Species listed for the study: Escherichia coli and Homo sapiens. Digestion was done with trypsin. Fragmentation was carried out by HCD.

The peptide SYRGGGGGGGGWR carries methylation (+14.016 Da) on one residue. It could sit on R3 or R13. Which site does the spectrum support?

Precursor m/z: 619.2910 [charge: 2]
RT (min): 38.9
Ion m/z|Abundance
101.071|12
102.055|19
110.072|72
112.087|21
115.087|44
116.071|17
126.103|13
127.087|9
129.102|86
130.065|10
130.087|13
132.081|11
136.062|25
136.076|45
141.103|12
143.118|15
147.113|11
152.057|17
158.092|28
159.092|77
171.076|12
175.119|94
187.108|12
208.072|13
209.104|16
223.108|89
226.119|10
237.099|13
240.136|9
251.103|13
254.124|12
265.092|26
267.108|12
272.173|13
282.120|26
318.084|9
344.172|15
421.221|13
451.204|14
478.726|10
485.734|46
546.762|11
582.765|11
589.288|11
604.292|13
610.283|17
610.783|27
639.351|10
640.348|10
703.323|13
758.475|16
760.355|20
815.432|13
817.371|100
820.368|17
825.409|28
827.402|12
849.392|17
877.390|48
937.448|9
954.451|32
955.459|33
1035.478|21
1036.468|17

For y1+ at 175.119, y10+ at 817.371 and b11+ at 877.390, R3 gives a match and placement on R13 gives none. SYR[Methyl]GGGGGGGGWR, with R3 as the site.

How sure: fairly high, 90%
Annotated peaks: [(175.119, "y1+"), (589.288, "y6+"), (703.323, "y8+"), (760.355, "y9+"), (817.371, "y10+"), (251.103, "b2+"), (421.221, "b3+"), (820.368, "b10+"), (877.390, "b11+"), (158.092, "y1-NH3+"), (344.172, "y2-NH3+"), (485.734, "y11-NH3++"), (223.108, "a2+"), (849.392, "a11+"), (610.283, "prec-H2O++"), (610.783, "prec-NH3++"), (112.087, "Imm-R-NH3"), (136.076, "Imm-Y"), (159.092, "Imm-W")]